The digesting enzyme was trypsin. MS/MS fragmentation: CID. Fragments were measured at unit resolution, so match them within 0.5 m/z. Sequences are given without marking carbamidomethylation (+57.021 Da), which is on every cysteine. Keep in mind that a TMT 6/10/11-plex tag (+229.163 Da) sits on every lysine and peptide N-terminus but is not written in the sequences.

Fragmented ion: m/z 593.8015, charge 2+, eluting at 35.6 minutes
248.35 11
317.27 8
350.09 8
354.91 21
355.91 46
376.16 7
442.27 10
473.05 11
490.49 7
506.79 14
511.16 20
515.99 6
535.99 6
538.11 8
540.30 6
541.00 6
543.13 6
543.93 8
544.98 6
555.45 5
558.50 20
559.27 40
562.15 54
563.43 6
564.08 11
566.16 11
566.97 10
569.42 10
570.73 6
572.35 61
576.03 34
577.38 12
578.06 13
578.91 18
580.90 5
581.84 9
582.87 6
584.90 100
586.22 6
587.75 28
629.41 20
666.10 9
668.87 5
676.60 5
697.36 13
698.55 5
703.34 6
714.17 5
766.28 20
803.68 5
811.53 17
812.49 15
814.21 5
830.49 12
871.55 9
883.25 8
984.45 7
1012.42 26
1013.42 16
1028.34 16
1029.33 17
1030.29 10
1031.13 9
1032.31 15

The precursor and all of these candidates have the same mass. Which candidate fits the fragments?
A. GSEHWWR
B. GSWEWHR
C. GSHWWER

GSHWWER, listed as C.

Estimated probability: 85%
Annotation: 511.16 b3, 697.36 b4, 1012.42 b6, 984.45 a6, 584.90 parent-H2O(2+), 698.55 b4 13C, 1013.42 b6 13C